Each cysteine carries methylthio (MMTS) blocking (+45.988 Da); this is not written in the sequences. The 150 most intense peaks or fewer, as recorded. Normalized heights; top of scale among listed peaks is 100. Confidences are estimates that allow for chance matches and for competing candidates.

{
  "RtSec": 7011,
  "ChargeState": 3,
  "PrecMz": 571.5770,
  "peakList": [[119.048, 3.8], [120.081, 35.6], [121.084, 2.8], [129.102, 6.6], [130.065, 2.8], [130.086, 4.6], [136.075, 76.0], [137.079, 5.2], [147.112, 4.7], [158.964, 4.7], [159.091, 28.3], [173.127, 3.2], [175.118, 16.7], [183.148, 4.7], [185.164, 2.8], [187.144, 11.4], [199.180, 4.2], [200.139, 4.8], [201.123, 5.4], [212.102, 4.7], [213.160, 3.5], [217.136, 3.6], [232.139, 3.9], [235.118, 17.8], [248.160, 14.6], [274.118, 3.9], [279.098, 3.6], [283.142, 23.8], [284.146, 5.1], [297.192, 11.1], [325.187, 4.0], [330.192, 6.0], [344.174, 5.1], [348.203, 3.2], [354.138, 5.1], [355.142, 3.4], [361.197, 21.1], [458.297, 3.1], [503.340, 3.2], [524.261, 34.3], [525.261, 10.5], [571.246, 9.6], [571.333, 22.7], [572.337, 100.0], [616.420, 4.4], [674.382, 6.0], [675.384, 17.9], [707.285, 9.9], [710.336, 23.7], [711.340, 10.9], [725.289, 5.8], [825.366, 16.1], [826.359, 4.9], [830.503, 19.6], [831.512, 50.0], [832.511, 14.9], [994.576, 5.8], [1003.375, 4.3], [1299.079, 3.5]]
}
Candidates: {"HPLM[+15.9949]DDYDWYWR": "very high"}
Modifications: oxidation on M4 | Mass error: +0.1 ppm | Cleavages seen: 8 of 11 | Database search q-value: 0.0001 | Protein match: Alpha-1,2 mannosyltransferase KTR1 (KTR1, P27810) | Residues: 185-196 | Organism: Saccharomyces cerevisiae | Observed mass: 1711.709 Da
Ion assignments: 136.075 immonium Y, 137.079 immonium Y isotope, 159.091 immonium W, 175.118 y_1, 235.118 b_2, 279.098 DY internal, 330.192 b_3-H2O, 344.174 y_2-NH3, 348.203 b_3, 361.197 y_2, 524.261 y_3, 525.261 y_3 isotope, 707.285 b_6-H2O, 710.336 y_4, 711.340 y_4 isotope, 725.289 b_6, 825.366 y_5, 1003.375 b_8

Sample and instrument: Sample organism: Saccharomyces cerevisiae. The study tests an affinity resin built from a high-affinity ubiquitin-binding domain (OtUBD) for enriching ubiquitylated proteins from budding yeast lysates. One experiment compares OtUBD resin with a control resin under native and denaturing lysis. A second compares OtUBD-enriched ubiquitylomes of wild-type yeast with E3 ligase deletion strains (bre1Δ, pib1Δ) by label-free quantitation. Sample conditions: material: whole cell lysate, affinity pulldown eluate; medium: YPD; time: mid-exponential phase. The protease used was trypsin. The instrument in this experiment was Q Exactive.